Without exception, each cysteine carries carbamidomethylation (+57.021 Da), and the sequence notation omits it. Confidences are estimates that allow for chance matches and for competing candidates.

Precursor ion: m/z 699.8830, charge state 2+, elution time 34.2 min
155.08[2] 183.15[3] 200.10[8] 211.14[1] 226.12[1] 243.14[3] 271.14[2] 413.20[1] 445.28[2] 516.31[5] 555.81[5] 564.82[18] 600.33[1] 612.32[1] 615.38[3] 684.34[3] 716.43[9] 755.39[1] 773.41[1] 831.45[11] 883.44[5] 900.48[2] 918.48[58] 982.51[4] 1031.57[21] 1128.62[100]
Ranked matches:
  AGAAPLSDTVAAQVK (very high)
Chemical formula: C60H103N17O21
Explained intensity: 95%
Bonds covered: 9 of 14
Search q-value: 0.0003
From protein: Phosphate-binding protein (pstS, A0AAI8ZK21)
Organism: Clavibacter nebraskensis
Order not fixed by the main ion series: A1-A3, A12-K15
Fragment matches:
y4	445.28
y5	516.31
y6	615.38
y7	716.43
y8	831.45
y9	918.48
y10	1031.57
y11	1128.62
y11++	564.82
y12++	600.33
b3	200.10
b4	271.14
b10	883.44
y9-H2O	900.48
y11-H2O++	555.81
a4	243.14
internal PL-CO	183.15
internal PL	211.14
internal PLSD	413.20

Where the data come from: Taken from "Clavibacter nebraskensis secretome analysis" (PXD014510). The sample was taken from Clavibacter nebraskensis NCPPB 2581. Experimental condition: material: bacterial secretome; strain: DOAB232 (weakly aggressive); medium: tomato xylem sap (non-host). Proteins were subjected to digestion with trypsin. The instrument was Q Exactive.